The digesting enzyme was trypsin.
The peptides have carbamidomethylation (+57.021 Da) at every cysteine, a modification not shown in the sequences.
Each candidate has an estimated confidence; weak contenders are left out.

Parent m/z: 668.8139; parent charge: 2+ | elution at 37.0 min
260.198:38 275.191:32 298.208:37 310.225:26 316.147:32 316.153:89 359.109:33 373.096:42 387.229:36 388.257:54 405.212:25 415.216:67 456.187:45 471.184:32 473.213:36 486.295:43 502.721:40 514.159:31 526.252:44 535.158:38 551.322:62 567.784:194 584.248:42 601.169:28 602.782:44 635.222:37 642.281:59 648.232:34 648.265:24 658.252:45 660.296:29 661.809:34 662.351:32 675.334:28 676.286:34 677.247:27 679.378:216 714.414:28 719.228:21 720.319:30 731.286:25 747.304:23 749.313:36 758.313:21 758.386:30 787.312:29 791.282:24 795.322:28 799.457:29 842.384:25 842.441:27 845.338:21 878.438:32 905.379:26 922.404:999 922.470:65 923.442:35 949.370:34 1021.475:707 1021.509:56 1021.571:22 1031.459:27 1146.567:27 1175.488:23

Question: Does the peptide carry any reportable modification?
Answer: Yes: phosphorylation on Y5.

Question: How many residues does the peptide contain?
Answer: The peptide has 10 residues.

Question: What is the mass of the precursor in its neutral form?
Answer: 1335.613 Da. Working: subtract the proton mass 1.00728 from the m/z, then multiply by 2.

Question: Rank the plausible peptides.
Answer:
1. DSLVY[Phospho]QYLQK (99%)

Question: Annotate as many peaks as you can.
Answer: 388.257 [y3], 551.322 [y4], 679.378 [y5], 922.404 [y6], 1021.475 [y7], 567.784 [y8++], 316.153 [b3], 415.216 [b4], 658.252 [b5], 949.370 [b7], 662.351 [y5-NH3], 905.379 [y6-NH3], 502.721 [y7-NH3++], 602.782 [y9-NH3++], 660.296 [parent-NH3++], 405.212 [QYL internal], 456.187 [LVY[Phospho] internal], 535.158 [Y[Phospho]QY internal], 584.248 [LVY[Phospho]Q internal]

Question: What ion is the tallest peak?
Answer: The peak at m/z 922.404 belongs to y6, i.e. the last 6 residues (YQYLQK), charge 1+.

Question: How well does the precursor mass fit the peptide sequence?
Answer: Compared with the calculated m/z (668.8129), the error amounts to +1.5 ppm.

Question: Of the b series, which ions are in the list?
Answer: b3, b4, b5 and b7.

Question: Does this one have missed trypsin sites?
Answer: It has none.